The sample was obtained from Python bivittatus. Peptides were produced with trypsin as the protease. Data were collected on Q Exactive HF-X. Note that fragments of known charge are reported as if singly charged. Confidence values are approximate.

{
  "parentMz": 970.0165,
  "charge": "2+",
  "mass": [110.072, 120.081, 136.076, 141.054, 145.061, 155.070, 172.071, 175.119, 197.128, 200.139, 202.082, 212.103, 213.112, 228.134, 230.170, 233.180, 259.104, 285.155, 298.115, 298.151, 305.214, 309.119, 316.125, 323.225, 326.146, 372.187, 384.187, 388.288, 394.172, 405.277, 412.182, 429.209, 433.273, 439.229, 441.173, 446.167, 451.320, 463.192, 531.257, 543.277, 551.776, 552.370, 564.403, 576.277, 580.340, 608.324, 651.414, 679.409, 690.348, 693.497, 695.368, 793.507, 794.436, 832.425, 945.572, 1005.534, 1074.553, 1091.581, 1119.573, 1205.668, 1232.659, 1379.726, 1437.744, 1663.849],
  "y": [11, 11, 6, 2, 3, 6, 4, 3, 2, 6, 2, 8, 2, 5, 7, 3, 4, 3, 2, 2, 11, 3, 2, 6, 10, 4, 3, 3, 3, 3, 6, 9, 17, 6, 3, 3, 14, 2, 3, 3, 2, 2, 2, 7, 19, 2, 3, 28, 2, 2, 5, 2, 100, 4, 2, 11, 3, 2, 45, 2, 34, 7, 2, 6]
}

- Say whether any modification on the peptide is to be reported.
  Yes, this peptide has a TMTpro tag on the N-terminus.

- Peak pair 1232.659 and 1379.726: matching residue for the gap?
  The interval measures 147.067 and matches phenylalanine (F), residue mass 147.068.

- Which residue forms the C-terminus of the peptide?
  Leucine or isoleucine, L/I.

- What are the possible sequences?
  [TMTpro]-QFVDPNNIFGSGNLL
P(correct): 0.99

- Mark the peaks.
  b4	794.436
b7	1119.573
b8	1232.659
b3	679.409
b2	580.340
b1	433.273
cleaved tag	305.214
imm F	120.081
b6	1005.534
PNN internal	326.146
PN internal	212.103
b9	1379.726
PNNI internal	439.229
NI-CO internal	200.139
NI internal	228.134
GN internal	172.071
SGNL internal	372.187
SGN internal	259.104
GS internal	145.061
y6-NH3	543.277
a3	651.414
DPNN internal	441.173
GNL internal	285.155
a1	405.277
GSGN internal	316.125
a7	1091.581
GSG internal	202.082
y7-NH3	690.348